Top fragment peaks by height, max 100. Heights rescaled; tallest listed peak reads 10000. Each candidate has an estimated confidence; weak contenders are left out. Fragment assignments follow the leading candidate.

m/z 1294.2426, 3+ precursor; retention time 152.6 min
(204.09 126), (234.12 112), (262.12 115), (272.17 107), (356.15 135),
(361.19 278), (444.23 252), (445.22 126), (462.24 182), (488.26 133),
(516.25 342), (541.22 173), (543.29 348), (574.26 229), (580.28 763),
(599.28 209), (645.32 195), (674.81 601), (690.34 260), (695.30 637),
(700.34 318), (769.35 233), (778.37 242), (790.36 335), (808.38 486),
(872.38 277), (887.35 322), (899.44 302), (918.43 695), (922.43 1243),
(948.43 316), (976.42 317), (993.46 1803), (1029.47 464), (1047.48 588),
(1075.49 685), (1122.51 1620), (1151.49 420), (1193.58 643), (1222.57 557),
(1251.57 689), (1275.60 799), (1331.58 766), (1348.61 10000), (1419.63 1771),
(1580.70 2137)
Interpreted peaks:
* 580.28 = y5
* 695.30 = y6 +D
* 808.38 = y7 +L
* 922.43 = y8 +N
* 993.46 = y9 +A
* 1122.51 = y10 +E
* 1251.57 = y11 +E
* 1348.61 = y12 +P
* 674.81 = y12^2
* 1419.63 = y13 +A
* 262.12 = b2 +NF
* 361.19 = b3 +V
* 462.24 = b4 +T
* 690.34 = b6 +VE
* 790.36 = y7-H2O
* 1331.58 = y12-NH3
* 444.23 = b4-H2O
* 543.29 = b5-H2O
* 976.42 = b9-H2O
* 1075.49 = b10-H2O
* 234.12 = a2
* 356.15 = internal PEE
* 516.25 = internal PM[+15.9949]TGI
* 541.22 = internal PEEAN
Best match: NFVTVEC[+57.0215]GSVGAPM[+15.9949]TGITTAEYC[+57.0215]APEEANLDTC[+57.0215]TAK
Confidence: very likely
PTMs: carbamidomethylation on C7, oxidation on M14, carbamidomethylation on C23 and carbamidomethylation on C33 | Formula: C161H254N42O61S4 | Monoisotopic mass: 3879.6947 Da | Mass error: +2.9 ppm | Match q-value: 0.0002 | Order not fixed by the main ion series: N1-F2, V5-E6, C7-C23, T32-K36

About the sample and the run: The study's record names Homo sapiens and Toxoplasma gondii RH. Sample details: strain: RH AP2XII-1 mAID / AP2XI-2 mAID; material: infected human foreskin fibroblast cells; genotype: AP2XII-1 and AP2XI-2 conditional double knockdown (auxin-inducible degron); treatment: indole-3-acetic acid (AP2 depletion); time: 48 h; medium: DMEM with 10% fetal bovine serum. The enzyme used for digestion was trypsin. Which instrument? Q Exactive HF.